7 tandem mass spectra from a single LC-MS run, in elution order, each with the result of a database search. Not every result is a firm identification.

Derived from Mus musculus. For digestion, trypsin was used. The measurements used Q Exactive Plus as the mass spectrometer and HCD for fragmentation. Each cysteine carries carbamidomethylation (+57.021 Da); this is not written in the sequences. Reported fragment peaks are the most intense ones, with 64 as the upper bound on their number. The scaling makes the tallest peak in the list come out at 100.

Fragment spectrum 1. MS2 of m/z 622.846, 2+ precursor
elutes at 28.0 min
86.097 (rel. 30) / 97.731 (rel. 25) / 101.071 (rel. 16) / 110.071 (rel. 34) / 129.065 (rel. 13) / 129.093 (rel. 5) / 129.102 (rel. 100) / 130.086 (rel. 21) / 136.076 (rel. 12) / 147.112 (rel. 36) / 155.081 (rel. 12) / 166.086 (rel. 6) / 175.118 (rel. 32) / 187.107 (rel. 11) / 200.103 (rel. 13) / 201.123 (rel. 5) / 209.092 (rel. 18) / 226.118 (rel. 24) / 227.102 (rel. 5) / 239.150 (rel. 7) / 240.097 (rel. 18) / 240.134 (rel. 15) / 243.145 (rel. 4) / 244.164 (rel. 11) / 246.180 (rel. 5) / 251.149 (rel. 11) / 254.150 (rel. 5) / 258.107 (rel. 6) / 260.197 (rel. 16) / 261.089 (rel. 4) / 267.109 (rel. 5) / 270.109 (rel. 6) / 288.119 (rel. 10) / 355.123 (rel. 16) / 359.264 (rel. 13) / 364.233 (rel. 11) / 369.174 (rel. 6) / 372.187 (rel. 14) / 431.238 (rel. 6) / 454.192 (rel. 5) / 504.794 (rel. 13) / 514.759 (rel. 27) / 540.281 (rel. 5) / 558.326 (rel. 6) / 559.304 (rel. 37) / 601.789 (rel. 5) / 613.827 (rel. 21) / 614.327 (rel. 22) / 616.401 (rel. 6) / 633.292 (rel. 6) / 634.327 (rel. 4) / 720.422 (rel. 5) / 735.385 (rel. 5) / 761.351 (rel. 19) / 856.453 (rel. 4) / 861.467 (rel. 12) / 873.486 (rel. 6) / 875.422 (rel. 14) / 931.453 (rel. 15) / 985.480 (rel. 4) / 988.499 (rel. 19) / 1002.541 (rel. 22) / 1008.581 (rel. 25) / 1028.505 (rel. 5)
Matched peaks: y1 = 147.112, y2 = 260.197, y3 = 359.264, y6 = 616.401, y9 = 1002.541, b2 = 243.145, b3 = 372.187, y1-H2O = 129.102, y1-NH3 = 130.086, b2-NH3 = 226.118, precursor-NH3++ = 614.327, int(EGT-H2O) = 270.109, int(EGT) = 288.119, imm L/I = 86.097, imm Q = 101.071
Top candidate: NKEQEGTVVLK
Estimated confidence: high, 99%
Elemental formula: C53H93N15O19

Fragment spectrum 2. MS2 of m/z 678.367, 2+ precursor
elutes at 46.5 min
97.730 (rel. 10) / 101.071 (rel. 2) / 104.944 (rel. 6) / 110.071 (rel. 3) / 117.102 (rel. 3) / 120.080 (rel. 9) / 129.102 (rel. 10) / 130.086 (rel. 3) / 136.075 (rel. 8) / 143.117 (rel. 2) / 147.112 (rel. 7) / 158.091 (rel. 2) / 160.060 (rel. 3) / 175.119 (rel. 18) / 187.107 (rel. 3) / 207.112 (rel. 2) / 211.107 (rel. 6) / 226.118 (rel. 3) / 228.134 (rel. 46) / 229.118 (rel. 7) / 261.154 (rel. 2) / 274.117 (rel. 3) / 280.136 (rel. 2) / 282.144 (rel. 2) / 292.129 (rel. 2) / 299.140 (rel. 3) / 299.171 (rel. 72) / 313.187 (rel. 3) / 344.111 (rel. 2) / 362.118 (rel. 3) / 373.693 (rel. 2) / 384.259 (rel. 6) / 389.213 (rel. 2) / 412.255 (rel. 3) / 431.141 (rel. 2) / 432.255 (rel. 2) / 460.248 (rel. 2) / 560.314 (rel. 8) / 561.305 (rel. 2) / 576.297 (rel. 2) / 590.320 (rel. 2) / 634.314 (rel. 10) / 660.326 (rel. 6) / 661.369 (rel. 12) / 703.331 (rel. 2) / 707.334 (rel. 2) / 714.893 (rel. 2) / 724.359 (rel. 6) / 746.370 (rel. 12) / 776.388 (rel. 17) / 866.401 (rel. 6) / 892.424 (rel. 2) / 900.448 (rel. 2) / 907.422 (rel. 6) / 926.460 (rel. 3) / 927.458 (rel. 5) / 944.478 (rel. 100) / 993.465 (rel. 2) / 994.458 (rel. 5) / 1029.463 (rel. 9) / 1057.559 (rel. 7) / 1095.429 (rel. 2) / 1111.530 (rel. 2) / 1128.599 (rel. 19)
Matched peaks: y1 = 175.119, y7++ = 373.693, y9 = 944.478, y10 = 1057.559, y11 = 1128.599, b2 = 228.134, b3 = 299.171, b4 = 412.255, y1-NH3 = 158.091, y9-H2O = 926.460, y9-NH3 = 927.458, b2-NH3 = 211.107, b3-NH3 = 282.144, a4 = 384.259, int(QAL) = 313.187, imm Q = 101.071
Top candidate: VQALPTPTTNGTR
Estimated confidence: fairly high, 90%
Elemental formula: C57H98N18O20
Probable second peptide in the scan: FSGATGQMSDLNK/2 at m/z 678.32, with y1 = 147.112, y2 = 261.154, b3 = 292.129, y5 = 576.297, y6 = 707.334, y8 = 892.424, y9 = 993.465

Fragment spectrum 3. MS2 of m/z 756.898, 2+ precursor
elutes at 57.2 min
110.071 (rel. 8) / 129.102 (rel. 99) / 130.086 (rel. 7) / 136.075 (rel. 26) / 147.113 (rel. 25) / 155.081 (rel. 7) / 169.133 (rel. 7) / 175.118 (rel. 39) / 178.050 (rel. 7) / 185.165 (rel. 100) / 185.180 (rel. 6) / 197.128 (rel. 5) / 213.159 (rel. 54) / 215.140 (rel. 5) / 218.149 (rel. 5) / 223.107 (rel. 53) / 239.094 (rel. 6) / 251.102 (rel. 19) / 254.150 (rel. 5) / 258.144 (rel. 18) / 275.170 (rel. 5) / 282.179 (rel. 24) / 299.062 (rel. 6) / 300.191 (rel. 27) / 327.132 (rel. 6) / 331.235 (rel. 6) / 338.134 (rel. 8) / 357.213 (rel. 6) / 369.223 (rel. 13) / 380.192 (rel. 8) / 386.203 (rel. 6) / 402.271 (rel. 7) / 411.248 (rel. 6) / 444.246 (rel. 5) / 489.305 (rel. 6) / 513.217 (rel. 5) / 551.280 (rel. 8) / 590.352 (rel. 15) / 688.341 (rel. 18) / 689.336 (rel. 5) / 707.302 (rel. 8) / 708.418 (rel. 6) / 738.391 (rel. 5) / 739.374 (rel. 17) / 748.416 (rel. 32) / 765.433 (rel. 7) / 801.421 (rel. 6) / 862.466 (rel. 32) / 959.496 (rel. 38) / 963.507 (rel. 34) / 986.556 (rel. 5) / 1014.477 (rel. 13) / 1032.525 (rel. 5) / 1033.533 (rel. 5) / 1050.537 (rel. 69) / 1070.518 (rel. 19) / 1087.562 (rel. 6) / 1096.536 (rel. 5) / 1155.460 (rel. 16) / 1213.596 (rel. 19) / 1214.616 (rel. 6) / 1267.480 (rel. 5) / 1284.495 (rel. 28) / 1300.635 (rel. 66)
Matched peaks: y1 = 147.113, y2 = 218.149, y3 = 331.235, y4 = 402.271, y5 = 489.305, y6 = 590.352, y8 = 748.416, y9 = 862.466, y10 = 963.507, y11 = 1050.537, y12 = 1213.596, y13 = 1300.635, b2 = 213.159, b3 = 300.191, y1-H2O = 129.102, y1-NH3 = 130.086, y11-H2O = 1032.525, b3-H2O = 282.179, a2 = 185.165, int(SY-CO) = 223.107, int(SY) = 251.102, int(SYS) = 338.134, imm Y = 136.075, y11-H2O isotope = 1033.533
Top candidate: LVSYSTNGTTSALAK
Estimated confidence: high, 99%
Elemental formula: C65H109N17O24

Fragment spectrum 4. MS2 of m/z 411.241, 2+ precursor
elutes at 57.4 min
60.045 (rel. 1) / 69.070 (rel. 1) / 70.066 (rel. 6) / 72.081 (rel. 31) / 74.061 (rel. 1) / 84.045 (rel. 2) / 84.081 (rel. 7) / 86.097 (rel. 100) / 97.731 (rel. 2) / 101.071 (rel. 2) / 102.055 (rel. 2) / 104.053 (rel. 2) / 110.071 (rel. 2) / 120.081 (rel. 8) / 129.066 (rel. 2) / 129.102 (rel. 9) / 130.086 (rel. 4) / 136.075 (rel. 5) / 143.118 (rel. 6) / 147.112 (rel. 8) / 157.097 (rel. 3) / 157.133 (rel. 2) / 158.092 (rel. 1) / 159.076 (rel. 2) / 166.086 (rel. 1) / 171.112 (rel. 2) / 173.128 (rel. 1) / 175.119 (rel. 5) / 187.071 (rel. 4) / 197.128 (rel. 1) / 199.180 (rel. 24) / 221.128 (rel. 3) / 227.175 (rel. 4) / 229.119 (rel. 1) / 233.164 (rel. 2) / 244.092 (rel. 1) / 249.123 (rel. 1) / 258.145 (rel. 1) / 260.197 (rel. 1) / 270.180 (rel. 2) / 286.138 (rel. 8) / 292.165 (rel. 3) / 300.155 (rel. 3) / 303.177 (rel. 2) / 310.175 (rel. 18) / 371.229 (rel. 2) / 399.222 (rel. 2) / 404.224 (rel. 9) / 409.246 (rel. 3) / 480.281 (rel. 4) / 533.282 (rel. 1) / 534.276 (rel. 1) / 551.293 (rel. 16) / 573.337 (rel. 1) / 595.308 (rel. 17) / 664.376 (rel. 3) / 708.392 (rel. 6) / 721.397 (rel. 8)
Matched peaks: y1 = 147.112, y2 = 310.175, y3 = 409.246, y4 = 480.281, y5 = 595.308, y6 = 708.392, b2 = 227.175, y1-H2O = 129.102, y1-NH3 = 130.086, y2-H2O = 292.165, a2 = 199.180, int(AV-CO) = 143.118, int(DA-CO) = 159.076, int(AV) = 171.112, int(DA) = 187.071, int(LD) = 229.119, int(DAV) = 286.138, int(LDA) = 300.155, int(LDAV) = 399.222, imm V = 72.081, imm K-NH3 = 84.081, imm L/I = 86.097, imm Y = 136.075
Top candidate: LLDAVYK
Estimated confidence: low, 50%
Other candidates: ILDAVYK, low, 50%
Leucine and isoleucine cannot be told apart here.

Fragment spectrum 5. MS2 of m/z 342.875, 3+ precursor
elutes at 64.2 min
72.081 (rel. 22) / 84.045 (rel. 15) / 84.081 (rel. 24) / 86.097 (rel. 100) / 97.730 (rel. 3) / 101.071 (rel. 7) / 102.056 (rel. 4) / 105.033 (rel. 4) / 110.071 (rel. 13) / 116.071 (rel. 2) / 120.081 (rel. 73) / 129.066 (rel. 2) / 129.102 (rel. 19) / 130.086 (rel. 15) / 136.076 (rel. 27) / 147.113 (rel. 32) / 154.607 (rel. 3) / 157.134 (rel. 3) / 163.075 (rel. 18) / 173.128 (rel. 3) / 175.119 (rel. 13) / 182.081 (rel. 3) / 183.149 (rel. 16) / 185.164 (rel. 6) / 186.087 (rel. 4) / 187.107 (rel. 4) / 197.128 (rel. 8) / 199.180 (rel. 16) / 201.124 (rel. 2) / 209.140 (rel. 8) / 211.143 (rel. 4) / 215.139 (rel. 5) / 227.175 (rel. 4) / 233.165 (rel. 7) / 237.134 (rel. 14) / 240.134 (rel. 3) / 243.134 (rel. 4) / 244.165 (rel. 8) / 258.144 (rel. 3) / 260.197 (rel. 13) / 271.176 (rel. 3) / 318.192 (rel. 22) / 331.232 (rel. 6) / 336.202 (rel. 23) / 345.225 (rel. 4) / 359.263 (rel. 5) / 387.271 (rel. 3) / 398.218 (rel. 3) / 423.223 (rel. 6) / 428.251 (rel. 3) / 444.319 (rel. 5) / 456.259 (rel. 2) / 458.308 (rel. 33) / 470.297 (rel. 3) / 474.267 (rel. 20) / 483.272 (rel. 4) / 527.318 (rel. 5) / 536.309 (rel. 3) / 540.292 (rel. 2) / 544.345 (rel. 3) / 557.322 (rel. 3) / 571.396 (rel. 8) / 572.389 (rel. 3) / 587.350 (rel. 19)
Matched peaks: y1 = 147.113, y2 = 260.197, y3 = 359.263, y4++ = 244.165, y5 = 544.345, b2 = 237.134, b3 = 336.202, b4 = 483.272, b5 = 540.292, y1-H2O = 129.102, y1-NH3 = 130.086, y4-NH3 = 470.297, y5-NH3 = 527.318, b3-H2O = 318.192, a2 = 209.140, int(GQ) = 186.087, imm V = 72.081, imm Q-NH3 = 84.045, imm K-NH3 = 84.081, imm L/I = 86.097, imm Q = 101.071, imm H = 110.071, imm F = 120.081
Top candidate: HVVFGQVIK
Estimated confidence: high, 99%
Elemental formula: C49H79N13O11

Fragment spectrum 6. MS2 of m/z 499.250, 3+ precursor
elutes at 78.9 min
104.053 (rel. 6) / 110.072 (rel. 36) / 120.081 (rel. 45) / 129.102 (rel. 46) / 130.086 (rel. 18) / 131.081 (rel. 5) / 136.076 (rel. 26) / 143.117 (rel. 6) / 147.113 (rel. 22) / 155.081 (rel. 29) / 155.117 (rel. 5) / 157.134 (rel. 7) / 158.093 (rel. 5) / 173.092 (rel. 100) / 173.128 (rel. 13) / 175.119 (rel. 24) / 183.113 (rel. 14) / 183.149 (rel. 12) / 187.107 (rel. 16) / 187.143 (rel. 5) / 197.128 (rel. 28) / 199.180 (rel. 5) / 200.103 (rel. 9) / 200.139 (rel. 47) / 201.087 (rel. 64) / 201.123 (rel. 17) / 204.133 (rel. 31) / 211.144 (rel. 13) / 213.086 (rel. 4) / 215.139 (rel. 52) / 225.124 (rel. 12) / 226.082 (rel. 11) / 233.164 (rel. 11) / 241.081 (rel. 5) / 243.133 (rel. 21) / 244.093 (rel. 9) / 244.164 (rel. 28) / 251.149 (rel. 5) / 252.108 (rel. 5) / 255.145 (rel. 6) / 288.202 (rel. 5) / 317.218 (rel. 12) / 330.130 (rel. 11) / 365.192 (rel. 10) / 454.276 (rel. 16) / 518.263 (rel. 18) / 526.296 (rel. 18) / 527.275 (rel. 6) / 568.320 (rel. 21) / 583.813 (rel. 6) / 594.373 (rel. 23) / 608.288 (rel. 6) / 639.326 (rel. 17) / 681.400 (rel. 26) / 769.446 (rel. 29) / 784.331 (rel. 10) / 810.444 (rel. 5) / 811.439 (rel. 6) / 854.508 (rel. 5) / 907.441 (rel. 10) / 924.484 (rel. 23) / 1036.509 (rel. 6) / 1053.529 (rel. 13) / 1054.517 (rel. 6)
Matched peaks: y1 = 147.113, y2 = 204.133, y3 = 317.218, y4 = 454.276, y5 = 568.320, y6 = 681.400, y7 = 810.444, y8 = 924.484, y9 = 1053.529, y9++ = 527.275, y10++ = 583.813, b2 = 201.087, b3 = 330.130, y1-H2O = 129.102, y1-NH3 = 130.086, y2-NH3 = 187.107, y9-NH3 = 1036.509, y9-H2O++ = 518.263, y11-H2O++ = 639.326, a2 = 173.092, int(EL-CO) = 215.139, int(EL-H2O) = 225.124, int(EN-H2O) = 226.082, int(EL) = 243.133, int(EN) = 244.093, int(HL) = 251.149, int(NH) = 252.108, int(LNH) = 365.192, imm H = 110.072
Top candidate: AEELENELNHLGK
Estimated confidence: high, 99%
Elemental formula: C63H102N18O24

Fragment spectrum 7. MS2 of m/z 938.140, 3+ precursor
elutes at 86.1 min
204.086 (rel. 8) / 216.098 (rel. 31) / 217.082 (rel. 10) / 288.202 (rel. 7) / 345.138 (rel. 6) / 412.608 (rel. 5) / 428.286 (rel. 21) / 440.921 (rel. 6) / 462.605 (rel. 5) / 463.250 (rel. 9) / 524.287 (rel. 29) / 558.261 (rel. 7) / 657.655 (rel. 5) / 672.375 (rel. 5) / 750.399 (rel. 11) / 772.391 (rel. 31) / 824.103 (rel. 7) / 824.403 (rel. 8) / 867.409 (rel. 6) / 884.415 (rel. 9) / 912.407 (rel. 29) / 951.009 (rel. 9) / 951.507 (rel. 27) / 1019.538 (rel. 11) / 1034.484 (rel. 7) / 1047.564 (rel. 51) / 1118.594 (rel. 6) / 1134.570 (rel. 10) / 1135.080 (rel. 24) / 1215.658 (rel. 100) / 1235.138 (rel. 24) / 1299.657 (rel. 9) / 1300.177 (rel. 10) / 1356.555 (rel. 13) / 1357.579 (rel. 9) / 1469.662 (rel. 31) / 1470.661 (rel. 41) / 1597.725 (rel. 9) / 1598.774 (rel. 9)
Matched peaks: y4 = 463.250, y7 = 750.399, y10 = 1047.564, y10++ = 524.287, y11 = 1118.594, y12 = 1215.658, y13++ = 672.375, y18++ = 951.009, y19++ = 1019.538, y21++ = 1134.570, b2 = 216.098, b3 = 345.138, b8 = 912.407, b12 = 1356.555, b13 = 1469.662, b14 = 1597.725, a8 = 884.415, int(ES) = 217.082, int(PSEML) = 558.261, y21++ isotope = 1135.080, b13 isotope = 1470.661
Top candidate: SQESLTEHPSEMLKPAPSISSISQTK
Estimated confidence: fairly high, 90%
Elemental formula: C119H198N32O44S